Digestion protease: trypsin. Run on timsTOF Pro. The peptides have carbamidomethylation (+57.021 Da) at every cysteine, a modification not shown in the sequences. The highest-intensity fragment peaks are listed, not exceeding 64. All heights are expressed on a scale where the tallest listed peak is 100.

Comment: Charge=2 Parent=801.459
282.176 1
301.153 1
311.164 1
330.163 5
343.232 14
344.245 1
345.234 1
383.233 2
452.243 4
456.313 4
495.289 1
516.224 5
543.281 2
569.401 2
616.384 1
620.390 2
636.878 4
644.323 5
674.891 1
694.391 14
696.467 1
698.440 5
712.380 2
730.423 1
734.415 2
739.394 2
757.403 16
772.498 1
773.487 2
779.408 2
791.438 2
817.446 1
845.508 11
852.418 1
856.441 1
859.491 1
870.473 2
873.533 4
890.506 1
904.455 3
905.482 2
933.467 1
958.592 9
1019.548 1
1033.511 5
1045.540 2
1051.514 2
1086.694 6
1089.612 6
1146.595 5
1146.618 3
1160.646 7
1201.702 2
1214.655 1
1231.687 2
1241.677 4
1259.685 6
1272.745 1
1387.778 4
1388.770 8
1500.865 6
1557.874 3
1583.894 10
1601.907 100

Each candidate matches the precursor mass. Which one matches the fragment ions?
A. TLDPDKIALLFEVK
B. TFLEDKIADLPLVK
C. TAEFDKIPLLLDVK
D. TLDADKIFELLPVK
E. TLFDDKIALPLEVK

D.

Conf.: very high
Fragment assignments: precursor+ at 1601.907; b7+ at 757.403; y12++ at 694.391; y3+ at 343.232; y7+ at 845.508; y8+ at 958.592; y13+ at 1500.865; b11+ at 1259.685; y9+ at 1086.694; b9+ at 1033.511; b6+ at 644.323; b5+ at 516.224; b10+ at 1146.595; b3+ at 330.163; y6+ at 698.440; y4+ at 456.313; b11-H2O+ at 1241.677; y12+ at 1387.778; y11++ at 636.878; y5+ at 569.401; y10+ at 1201.702; b7-H2O+ at 739.394; y11+ at 1272.745
Further peaks fit a co-eluting peptide: LSVAAASETSLNVVLK (2+), giving y8+ at 873.533; y10+ at 1089.612; y11+ at 1160.646; y12+ at 1231.687